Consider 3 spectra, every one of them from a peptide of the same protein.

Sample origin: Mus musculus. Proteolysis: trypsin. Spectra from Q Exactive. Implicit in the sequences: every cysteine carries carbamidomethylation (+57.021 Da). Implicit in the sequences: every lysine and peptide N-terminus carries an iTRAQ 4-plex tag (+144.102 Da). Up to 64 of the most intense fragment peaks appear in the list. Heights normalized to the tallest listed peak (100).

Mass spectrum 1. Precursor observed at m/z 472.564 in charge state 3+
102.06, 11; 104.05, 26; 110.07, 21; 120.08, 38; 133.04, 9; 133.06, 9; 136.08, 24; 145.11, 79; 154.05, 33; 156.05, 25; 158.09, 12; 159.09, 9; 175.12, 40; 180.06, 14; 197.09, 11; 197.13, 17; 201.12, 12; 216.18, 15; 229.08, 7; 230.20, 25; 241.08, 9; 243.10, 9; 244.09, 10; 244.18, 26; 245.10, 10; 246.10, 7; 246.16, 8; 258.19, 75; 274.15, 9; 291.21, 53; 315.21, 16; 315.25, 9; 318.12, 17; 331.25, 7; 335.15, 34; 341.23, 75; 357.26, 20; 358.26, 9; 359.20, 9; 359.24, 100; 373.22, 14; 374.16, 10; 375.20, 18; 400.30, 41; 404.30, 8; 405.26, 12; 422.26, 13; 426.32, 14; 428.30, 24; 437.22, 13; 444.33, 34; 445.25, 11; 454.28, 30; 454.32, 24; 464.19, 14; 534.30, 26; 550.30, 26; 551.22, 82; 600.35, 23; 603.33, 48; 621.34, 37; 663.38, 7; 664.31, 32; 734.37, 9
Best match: LFESMLSECR
Probability correct: 0.99
Peak annotations: {"y(4)": 551.22, "intact tag": 145.11, "b(1)": 258.19, "b(4)-H2O": 603.33, "y(1)": 175.12, "F immonium": 120.08, "b(4)": 621.34, "y(2)": 335.15, "y(5)": 664.31, "b(3)": 534.30, "M immonium": 104.05, "a(1)": 230.20, "y(2)-NH3": 318.12, "y(3)": 464.19, "y(1)-NH3": 158.09, "b(2)": 405.26, "E immonium": 102.06, "C(cam) immonium": 133.04, "b(5)-H2O": 734.37}

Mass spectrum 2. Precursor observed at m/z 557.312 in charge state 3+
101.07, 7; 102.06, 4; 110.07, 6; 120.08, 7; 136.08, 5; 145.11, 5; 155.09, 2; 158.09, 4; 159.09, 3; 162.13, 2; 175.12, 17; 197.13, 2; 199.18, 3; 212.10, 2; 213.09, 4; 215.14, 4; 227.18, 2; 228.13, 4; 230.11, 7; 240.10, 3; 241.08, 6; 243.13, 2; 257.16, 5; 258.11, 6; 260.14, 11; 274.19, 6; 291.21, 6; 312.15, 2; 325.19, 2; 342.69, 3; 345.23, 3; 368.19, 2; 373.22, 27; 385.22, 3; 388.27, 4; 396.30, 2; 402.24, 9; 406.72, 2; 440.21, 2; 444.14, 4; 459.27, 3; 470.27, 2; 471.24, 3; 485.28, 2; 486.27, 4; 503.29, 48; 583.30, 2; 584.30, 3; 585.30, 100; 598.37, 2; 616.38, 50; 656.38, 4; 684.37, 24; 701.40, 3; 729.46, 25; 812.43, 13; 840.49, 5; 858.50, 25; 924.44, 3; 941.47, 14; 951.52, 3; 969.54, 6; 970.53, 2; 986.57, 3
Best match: DLPDVQELITQVR
Probability correct: 0.99
Peak annotations: {"b(4)": 585.30, "y(5)": 616.38, "y(4)": 503.29, "b(2)": 373.22, "y(7)": 858.50, "y(6)": 729.46, "b(5)": 684.37, "y(1)": 175.12, "b(7)": 941.47, "b(6)": 812.43, "b(1)": 260.14, "y(3)": 402.24, "Q immonium": 101.07, "int TQ": 230.11, "y(2)": 274.19, "int QE": 258.11, "y(8)-NH3": 969.54, "y(2)-NH3": 257.16, "y(7)-H2O": 840.49, "intact tag": 145.11, "E immonium": 102.06, "int IT": 215.14, "int PD": 213.09, "y(1)-NH3": 158.09, "y(4)-NH3": 486.27, "int VQ": 228.13, "a(5)": 656.38, "y(3)-NH3": 385.22, "y(8)": 986.57, "b(7)-NH3": 924.44, "a(2)": 345.23, "int QE-H2O": 240.10, "int LI-CO": 199.18, "b(3)": 470.27, "y(4)-H2O": 485.28, "y(5)-H2O": 598.37, "int IT-H2O": 197.13, "int EL": 243.13, "int PDVQ": 440.21, "int LI": 227.18, "int TQ-H2O": 212.10, "int PDV": 312.15}

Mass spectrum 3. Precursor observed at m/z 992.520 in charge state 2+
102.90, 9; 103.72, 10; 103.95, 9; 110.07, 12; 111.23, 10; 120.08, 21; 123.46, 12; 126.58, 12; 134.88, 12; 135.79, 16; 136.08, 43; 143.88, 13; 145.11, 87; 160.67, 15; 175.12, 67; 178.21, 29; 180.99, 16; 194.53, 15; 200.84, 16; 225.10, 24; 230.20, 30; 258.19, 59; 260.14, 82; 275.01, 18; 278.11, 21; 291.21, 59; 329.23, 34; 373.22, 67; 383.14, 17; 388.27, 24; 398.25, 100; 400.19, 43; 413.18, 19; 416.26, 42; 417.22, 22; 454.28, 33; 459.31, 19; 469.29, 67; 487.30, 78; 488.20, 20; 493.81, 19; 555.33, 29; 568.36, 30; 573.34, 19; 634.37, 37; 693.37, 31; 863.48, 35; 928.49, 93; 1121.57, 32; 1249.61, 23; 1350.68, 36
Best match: LASAFTEEQAVLYNQR
Probability correct: 0.99
Peak annotations: {"b(3)-H2O": 398.25, "intact tag": 145.11, "b(4)": 487.30, "y(1)": 175.12, "b(4)-H2O": 469.29, "b(1)": 258.19, "y(3)-NH3": 400.19, "Y immonium": 136.08, "b(3)": 416.26, "b(5)": 634.37, "y(11)": 1350.68, "y(7)": 863.48, "b(2)": 329.23, "b(9)": 1121.57, "y(5)": 693.37, "a(1)": 230.20, "a(3)": 388.27, "y(10)": 1249.61, "y(3)": 417.22, "F immonium": 120.08, "int YN": 278.11, "int TEEQ": 488.20, "a(4)": 459.31}

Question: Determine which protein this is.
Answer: Signal recognition particle subunit SRP68 (Srp68, Q8BMA6).

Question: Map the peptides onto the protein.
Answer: LASAFTEEQAVLYNQR (220-235), LFESMLSECR (335-344), DLPDVQELITQVR (508-520).

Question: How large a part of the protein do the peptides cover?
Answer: Coverage: 39 of 625 residues, 6%.